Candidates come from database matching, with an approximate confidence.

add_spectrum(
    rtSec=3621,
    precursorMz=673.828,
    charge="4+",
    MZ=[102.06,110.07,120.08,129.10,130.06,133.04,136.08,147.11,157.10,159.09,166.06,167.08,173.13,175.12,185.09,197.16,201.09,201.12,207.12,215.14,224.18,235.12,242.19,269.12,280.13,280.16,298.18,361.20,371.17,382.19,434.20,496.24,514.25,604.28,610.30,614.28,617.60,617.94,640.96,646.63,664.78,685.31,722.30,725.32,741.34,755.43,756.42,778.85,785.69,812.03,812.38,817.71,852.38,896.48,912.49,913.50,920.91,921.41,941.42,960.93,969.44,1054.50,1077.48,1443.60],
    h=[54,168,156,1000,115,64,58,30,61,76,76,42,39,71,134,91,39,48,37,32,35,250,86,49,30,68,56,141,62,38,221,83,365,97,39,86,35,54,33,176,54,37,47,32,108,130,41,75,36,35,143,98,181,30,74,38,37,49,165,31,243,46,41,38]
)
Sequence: KIPSITDPHFIDNC(+57.02)IEAHNEWR (very high)
Chemical formula: C119H178N34O36S | Backbone bonds with an ion: 14 of 21 | Species: Homo sapiens | Measured neutral mass: 2691.283 Da | Stretches of unproven order: K1-I2, P3-I5, T6-D7, D12-C14, N19-E20
Fragment matches: 514.25 [internal-PSITD]; 235.12 [internal-PH]; 969.44 [y15++]; 852.38 [y13++]; 646.63 [y15+++]; 110.07 [immonium H]; 941.42 [y7]; 120.08 [immonium F]; 812.38 [y6]; 361.20 [y2]; 185.09 [internal-PS]; 755.43 [b7]; 741.34 [y5]; 817.71 [y20+++]; 604.28 [y4]; 614.28 [y14+++]; 242.19 [b2]; 159.09 [immonium W]; 778.85 [y12++]; 175.12 [y1]; 280.16 [internal-IPS-H2O]; 133.04 [immonium C(cam)]; 371.17 [y5++]; 157.10 [internal-PS-CO]; 298.18 [internal-IPS]; 102.06 [immonium E]; 921.41 [y14++ 13C]; 201.12 [internal-SI]; 722.30 [y11++]; 1054.50 [y8]; 167.08 [internal-PS-H2O]; 1077.48 [y17++]; 173.13 [internal-SI-CO]; 610.30 [internal-PHFID]; 201.09 [internal-EA]; 382.19 [internal-PHF]; 1443.60 [y11]; 920.91 [y14++]; 207.12 [internal-PH-CO]; 224.18 [b2-H2O]; 215.14 [internal-IT]; 960.93 [y15-NH3++]

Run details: This one is from Homo sapiens. Sample details: material: ejaculated spermatozoa. Fragmentation was done with HCD.